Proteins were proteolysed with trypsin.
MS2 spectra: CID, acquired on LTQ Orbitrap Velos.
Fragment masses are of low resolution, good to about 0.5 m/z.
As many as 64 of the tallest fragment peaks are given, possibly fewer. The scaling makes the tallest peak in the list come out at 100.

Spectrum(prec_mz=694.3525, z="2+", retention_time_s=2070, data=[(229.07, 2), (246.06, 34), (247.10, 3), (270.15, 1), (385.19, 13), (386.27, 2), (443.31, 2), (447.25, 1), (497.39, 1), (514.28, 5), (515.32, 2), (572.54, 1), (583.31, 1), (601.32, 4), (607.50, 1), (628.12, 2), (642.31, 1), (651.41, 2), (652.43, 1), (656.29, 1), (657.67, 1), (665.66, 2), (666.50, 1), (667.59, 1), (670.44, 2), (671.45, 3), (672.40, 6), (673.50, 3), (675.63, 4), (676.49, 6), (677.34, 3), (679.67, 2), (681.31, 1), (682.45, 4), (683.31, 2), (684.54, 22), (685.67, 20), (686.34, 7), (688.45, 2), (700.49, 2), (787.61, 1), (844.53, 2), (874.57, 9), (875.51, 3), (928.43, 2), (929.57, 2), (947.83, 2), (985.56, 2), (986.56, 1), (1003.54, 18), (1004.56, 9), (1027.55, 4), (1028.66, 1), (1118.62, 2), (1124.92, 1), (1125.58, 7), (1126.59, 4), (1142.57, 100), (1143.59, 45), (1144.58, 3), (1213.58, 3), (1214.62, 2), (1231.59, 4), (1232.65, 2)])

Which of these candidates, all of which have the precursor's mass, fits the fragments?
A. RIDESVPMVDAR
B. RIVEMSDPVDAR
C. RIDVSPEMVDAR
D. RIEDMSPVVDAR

Best fit: A

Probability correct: 99%
Annotated peaks: 229.07: y(2)-NH3, 246.06: y(2), 385.19: b(3), 386.27: b(3) isotope, 443.31: y(4)-NH3, 514.28: b(4), 515.32: b(4) isotope, 601.32: b(5), 671.45: y(6)-NH3, 672.40: a(6), 682.45: b(6)-H2O, 700.49: b(6), 874.57: y(8), 875.51: y(8) isotope, 928.43: b(8), 929.57: b(8) isotope, 985.56: y(9)-H2O, 1003.54: y(9), 1004.56: y(9) isotope, 1027.55: b(9), 1028.66: b(9) isotope, 1118.62: y(10), 1125.58: b(10)-NH3, 1126.59: b(10)-NH3 isotope, 1142.57: b(10), 1143.59: b(10) isotope, 1231.59: y(11), 1232.65: y(11) isotope